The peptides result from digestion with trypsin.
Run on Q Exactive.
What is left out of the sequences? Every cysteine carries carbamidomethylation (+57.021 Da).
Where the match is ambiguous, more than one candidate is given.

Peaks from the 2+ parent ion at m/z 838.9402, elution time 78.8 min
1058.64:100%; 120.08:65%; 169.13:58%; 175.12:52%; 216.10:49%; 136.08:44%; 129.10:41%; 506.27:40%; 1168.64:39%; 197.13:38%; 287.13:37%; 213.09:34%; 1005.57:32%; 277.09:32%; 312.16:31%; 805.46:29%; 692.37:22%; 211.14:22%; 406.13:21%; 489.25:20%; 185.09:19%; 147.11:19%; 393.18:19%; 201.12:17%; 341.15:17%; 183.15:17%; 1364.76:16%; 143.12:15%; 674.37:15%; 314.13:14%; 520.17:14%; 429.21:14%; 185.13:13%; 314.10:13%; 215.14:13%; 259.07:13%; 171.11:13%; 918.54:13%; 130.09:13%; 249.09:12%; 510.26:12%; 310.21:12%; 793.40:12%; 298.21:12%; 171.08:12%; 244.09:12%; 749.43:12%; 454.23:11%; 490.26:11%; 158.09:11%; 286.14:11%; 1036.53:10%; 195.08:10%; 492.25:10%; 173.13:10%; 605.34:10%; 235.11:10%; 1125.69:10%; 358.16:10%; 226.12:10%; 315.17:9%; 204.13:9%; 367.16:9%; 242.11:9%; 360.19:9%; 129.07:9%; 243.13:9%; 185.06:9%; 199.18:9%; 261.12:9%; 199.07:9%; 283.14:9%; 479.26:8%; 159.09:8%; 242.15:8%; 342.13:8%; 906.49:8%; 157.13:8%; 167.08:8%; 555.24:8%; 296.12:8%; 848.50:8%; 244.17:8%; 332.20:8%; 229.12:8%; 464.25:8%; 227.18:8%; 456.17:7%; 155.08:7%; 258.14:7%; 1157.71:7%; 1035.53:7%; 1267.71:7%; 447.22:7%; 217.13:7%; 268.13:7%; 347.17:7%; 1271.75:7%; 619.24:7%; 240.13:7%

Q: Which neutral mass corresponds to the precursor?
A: It comes to 1675.866 Da, via (m/z − 1.00728) × 2.

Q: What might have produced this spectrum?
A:
  M[+15.9949]EENVPLVLNSLFR: 99%

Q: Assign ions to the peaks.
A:
175.12  y1
749.43  y6
848.50  y7
1058.64  y9
1157.71  y10
1271.75  y11
277.09  b2
406.13  b3
520.17  b4
619.24  b5
158.09  y1-17
213.09  b2-64
259.07  b2-18
342.13  b3-64
456.17  b4-64
555.24  b5-64
249.09  a2
310.21  internal-VPL
315.17  internal-LNS
120.08  Imm-F